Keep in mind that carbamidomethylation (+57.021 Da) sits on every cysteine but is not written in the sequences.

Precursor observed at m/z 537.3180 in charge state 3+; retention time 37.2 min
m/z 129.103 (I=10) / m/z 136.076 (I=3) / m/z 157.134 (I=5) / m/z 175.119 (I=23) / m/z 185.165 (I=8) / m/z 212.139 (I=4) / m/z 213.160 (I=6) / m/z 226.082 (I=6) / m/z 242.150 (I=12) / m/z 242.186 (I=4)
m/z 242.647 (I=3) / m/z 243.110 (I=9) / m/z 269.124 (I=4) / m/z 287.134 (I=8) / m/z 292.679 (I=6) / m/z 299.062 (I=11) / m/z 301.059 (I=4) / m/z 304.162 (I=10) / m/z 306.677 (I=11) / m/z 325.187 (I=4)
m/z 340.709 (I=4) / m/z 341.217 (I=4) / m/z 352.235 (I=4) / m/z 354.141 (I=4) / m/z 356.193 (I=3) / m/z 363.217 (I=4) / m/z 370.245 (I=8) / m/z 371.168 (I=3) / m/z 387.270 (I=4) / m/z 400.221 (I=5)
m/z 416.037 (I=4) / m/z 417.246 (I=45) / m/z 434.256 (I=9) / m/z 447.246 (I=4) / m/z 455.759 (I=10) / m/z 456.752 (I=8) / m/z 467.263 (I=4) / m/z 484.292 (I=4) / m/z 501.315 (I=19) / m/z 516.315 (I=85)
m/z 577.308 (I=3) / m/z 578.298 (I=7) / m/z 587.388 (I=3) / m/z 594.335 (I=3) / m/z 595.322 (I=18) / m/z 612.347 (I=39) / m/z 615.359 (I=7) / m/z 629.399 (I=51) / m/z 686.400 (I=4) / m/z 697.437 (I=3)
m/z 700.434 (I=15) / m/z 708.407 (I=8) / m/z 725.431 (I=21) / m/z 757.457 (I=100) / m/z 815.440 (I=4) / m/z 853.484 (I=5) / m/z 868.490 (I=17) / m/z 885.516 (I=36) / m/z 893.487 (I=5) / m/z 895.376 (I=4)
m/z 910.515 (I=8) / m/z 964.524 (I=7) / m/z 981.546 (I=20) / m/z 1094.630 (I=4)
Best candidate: KLQNQLQGAIVIER [firm]
Formula: C70H124N22O21 | Theoretical neutral mass: 1608.9311 Da | Matched intensity: 83% | Bond coverage: 12 of 13 | Protein's organism: Homo sapiens | Neutral mass: 1608.932 Da | Order taken from the database: K1-L2
Ions assigned: 175.119 is y1; 185.165 is int(IV-28); 213.160 is int(IV); 242.150 is int(LQ); 242.186 is b2; 242.647 is b4(2+); 243.110 is int(QN); 287.134 is y2-17; 304.162 is y2; 306.677 is b5(2+); 341.217 is int(GAIV); 352.235 is b3-18; 356.193 is int(LQN); 363.217 is b6(2+); 370.245 is b3; 371.168 is int(QNQ); 400.221 is y3-17; 417.246 is y3; 434.256 is y8-18(2+); 447.246 is b8-17(2+); 455.759 is b8(2+); 467.263 is b4-17; 484.292 is b4; 516.315 is y4; 594.335 is b5-18; 595.322 is b5-17; 612.347 is b5; 629.399 is y5; 697.437 is a6; 700.434 is y6; 708.407 is b6-17; 725.431 is b6; 757.457 is y7; 853.484 is b7; 868.490 is y8-17; 885.516 is y8; 893.487 is b8-17; 910.515 is b8; 964.524 is b9-17; 981.546 is b9; 1094.630 is b10

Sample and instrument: Sampled organism(s): Homo sapiens. The proteins were cleaved with trypsin. Fragmentation was done with HCD.